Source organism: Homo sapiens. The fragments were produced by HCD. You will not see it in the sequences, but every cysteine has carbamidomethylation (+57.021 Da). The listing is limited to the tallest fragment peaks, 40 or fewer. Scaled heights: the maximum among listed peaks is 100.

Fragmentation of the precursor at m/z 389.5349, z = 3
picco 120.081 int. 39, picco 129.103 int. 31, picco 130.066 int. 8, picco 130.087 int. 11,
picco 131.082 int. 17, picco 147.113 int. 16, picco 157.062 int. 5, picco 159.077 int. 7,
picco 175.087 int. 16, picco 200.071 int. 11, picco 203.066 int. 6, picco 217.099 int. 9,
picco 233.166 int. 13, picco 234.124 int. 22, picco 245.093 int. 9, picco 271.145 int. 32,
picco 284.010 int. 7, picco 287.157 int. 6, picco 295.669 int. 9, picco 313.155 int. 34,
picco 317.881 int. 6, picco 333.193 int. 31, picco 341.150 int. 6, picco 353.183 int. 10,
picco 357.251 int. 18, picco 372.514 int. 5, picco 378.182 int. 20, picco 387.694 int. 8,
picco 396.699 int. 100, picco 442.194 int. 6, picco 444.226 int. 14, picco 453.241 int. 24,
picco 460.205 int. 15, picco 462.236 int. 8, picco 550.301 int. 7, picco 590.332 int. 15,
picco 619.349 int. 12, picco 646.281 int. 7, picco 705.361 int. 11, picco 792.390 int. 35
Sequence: NFISDKEWK (high, 99%)
Modifications: none | Protein match: Thioredoxin-related transmembrane protein 1 (TMX1, Q9H3N1) | Protein positions: 125-133 | Protein's organism: Homo sapiens | Measured neutral mass: 1165.583 Da | Stretches of unproven order: N1-F2
Peak identities: Imm-F 120.081 | y1-18 129.103 | y1-17 130.087 | y1 147.113 | SD internal 203.066 | a2 234.124 | b2-17 245.093 | y4-17(2+) 287.157 | y4(2+) 295.669 | y2 333.193 | b6(2+) 353.183 | y6-18(2+) 387.694 | y6(2+) 396.699 | b4-18 444.226 | y7(2+) 453.241 | SDKE internal 460.205 | b4 462.236 | y4 590.332 | b6 705.361 | y6 792.390